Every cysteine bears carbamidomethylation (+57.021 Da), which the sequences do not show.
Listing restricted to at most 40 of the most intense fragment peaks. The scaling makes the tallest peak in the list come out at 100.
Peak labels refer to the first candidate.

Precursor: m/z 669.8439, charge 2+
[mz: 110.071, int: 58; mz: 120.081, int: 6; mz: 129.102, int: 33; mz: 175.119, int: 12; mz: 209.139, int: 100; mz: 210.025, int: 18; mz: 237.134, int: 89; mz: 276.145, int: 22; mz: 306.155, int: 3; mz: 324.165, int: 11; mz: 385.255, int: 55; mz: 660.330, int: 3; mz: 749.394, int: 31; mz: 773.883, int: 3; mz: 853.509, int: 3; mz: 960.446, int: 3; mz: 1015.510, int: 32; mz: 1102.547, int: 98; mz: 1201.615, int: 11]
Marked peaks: 110.071 immonium H; 120.081 immonium F; 175.119 y1; 209.139 a2; 237.134 b2; 306.155 b3-H2O; 324.165 b3; 385.255 y3; 1015.510 y9; 1102.547 y10; 1201.615 y11
Top hit: HVSPAFAEDPLR [0.90]
Formula: C60H91N17O18
Error: +0.3 ppm
Bonds covered: 5 of 11
From protein: Multifunctional CCA protein (cca, Q88QU2)
Protein's organism: Pseudomonas putida

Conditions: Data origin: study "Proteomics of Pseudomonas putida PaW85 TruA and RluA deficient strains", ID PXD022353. The sample derives from Pseudomonas putida KT2440. Recorded for this sample: strain: PaW85 (KT2440 isogenic); material: whole cells; genotype: wild type; medium: M9 glucose + casamino acids; time: mid-log phase. The protein sample was treated with trypsin for digestion. Data acquired on LTQ Orbitrap XL.